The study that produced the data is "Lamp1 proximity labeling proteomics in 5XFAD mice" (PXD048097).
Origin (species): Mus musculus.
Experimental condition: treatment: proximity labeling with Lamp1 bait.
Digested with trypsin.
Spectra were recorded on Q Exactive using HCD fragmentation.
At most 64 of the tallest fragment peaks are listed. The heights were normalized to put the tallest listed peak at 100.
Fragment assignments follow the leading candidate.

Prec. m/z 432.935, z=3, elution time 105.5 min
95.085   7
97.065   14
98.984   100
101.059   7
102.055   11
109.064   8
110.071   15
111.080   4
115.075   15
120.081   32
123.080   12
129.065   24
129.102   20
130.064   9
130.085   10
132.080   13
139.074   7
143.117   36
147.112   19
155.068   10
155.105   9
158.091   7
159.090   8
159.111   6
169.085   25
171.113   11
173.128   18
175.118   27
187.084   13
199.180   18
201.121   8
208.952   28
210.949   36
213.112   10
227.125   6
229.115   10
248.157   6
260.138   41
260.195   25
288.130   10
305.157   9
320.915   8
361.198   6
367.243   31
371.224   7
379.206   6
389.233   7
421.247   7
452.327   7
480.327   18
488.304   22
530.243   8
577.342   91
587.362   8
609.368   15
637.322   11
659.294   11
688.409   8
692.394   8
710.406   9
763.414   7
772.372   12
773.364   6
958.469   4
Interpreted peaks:
Imm-E 102.055
y1-18 129.102
y1-17 130.085
y1 147.112
b3-18^2 175.118
y2 260.195
b3 367.243
y3-18 371.224
y3 389.233
b4 480.327
y4 488.304
b5 609.368
Best match: RPILETVVEIK (secure)
Mods: none
Theoretical neutral mass: 1295.7813 Da
Matched intensity: 21%
Bonds covered: 7 of 10
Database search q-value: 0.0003
Organism: Mus musculus
Observed mass: 1295.783 Da
Order not shown by the fragments: R1-I3, T6-V7